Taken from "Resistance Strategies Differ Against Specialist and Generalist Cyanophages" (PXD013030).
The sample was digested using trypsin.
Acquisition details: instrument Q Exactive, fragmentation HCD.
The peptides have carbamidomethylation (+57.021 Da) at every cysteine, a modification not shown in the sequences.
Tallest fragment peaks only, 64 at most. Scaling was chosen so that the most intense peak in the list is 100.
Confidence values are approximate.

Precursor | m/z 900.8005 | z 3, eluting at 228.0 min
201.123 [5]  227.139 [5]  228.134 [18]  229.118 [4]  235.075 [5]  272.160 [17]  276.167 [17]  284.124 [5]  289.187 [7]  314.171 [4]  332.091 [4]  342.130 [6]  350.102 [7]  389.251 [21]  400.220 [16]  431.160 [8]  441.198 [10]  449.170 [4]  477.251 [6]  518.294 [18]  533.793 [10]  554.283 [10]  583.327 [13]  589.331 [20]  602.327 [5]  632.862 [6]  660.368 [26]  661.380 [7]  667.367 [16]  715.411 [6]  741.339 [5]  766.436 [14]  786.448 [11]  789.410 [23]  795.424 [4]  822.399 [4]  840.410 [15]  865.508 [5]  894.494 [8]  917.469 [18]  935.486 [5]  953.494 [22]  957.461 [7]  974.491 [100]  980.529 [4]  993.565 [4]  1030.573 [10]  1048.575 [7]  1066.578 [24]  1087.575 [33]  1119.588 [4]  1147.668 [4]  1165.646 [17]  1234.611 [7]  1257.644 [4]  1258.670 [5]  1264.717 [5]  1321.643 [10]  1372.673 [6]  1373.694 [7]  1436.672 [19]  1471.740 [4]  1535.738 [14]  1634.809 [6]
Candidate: TAVQPDEVLLVVDSM(+15.99)IGQEAAELTR 99%
Chemical formula: C115H194N30O42S; Calculated monoisotopic mass: 2699.3688 Da; Mass error: +4.0 ppm; Explained intensity: 79%; Bond coverage: 19 of 24; Measured neutral mass: 2699.380 Da; Order not shown by the fragments: T1-V3, P5-E7, T24-R25
Peak labels: internal-EV-CO (201.123), internal-VQ (228.134), internal-EV (229.118), internal-SM(+15.99) (235.075), b3 (272.160), y2 (276.167), internal-VVD (314.171), internal-DSM(+15.99)-H2O (332.091), internal-PDE (342.130), internal-DSM(+15.99) (350.102), y3 (389.251), b4 (400.220), internal-PDEV (441.198), internal-VDSM(+15.99) (449.170), y4 (518.294), internal-PDEVL (554.283), y5 (589.331), y6 (660.368), internal-PDEVLL (667.367), b7 (741.339), y7 (789.410), b8-H2O (822.399), b8 (840.410), y8 (917.469), b9-H2O (935.486), b9 (953.494), y9-NH3 (957.461), y9 (974.491), y18 2+ (980.529), b10-H2O (1048.575), b10 (1066.578), y10 (1087.575), b11 (1165.646), y11 (1234.611), y12-CH4SO (1257.644), b12 (1264.717), y12 (1321.643), y13-CH4SO (1372.673), y13 (1436.672), y14-CH4SO (1471.740), y14 (1535.738), y15 (1634.809)